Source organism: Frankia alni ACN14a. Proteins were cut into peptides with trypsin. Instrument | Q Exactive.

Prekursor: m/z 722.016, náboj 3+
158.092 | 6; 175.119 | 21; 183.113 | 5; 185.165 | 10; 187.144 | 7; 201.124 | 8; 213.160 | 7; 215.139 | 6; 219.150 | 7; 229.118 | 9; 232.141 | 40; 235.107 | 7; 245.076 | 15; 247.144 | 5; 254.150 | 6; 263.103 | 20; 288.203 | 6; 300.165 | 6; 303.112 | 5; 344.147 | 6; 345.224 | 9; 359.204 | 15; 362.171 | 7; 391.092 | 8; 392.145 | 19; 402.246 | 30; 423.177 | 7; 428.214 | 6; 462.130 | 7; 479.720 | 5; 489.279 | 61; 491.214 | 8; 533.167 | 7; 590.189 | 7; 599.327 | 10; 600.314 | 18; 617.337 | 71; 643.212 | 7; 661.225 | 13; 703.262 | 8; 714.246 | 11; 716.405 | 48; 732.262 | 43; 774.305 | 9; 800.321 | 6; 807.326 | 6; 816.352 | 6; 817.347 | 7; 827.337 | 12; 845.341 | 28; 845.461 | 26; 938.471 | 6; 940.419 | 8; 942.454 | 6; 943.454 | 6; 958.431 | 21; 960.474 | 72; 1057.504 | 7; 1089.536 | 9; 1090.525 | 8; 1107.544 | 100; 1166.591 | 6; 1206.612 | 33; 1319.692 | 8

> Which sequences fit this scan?
AAC[Carbamidomethyl]DDAGALLVFDEVQSGIGR
Match probability: 0.99

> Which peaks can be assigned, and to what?
175.119 [y(1)] | 232.141 [y(2)] | 345.224 [y(3)] | 402.246 [y(4)] | 489.279 [y(5)] | 617.337 [y(6)] | 716.405 [y(7)] | 960.474 [y(9)] | 1107.544 [y(10)] | 1206.612 [y(11)] | 1319.692 [y(12)] | 303.112 [b(3)] | 533.167 [b(5)] | 661.225 [b(7)] | 732.262 [b(8)] | 845.341 [b(9)] | 958.431 [b(10)] | 1057.504 [b(11)] | 158.092 [y(1)-NH3] | 599.327 [y(6)-H2O] | 600.314 [y(6)-NH3] | 300.165 [y(6)-H2O(2+)] | 943.454 [y(9)-NH3] | 1089.536 [y(10)-H2O] | 1090.525 [y(10)-NH3] | 643.212 [b(7)-H2O] | 714.246 [b(8)-H2O] | 827.337 [b(9)-H2O] | 940.419 [b(10)-H2O] | 817.347 [a(9)] | 185.165 [internal LV-CO] | 201.124 [internal EV-CO] | 213.160 [internal LV] | 219.150 [internal VF-CO] | 229.118 [internal EV] | 235.107 [internal FD-CO] | 245.076 [internal DE] | 247.144 [internal VF] | 263.103 [internal FD] | 344.147 [internal DEV] | 362.171 [internal VFD] | 391.092 [internal C[Carbamidomethyl]DD] | 392.145 [internal FDE] | 462.130 [internal AC[Carbamidomethyl]DD] | 491.214 [internal VFDE]

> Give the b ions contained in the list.
b3, b5, b7, b8, b9, b10 and b11.

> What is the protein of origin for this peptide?
Acetylornithine aminotransferase (argD, Q0RFA9), residues 214 to 234.

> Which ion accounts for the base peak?
m/z 1107.544 is due to y(10), that is, the last 10 residues (FDEVQSGIGR), charge 1+.

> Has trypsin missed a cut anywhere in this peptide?
The peptide contains none.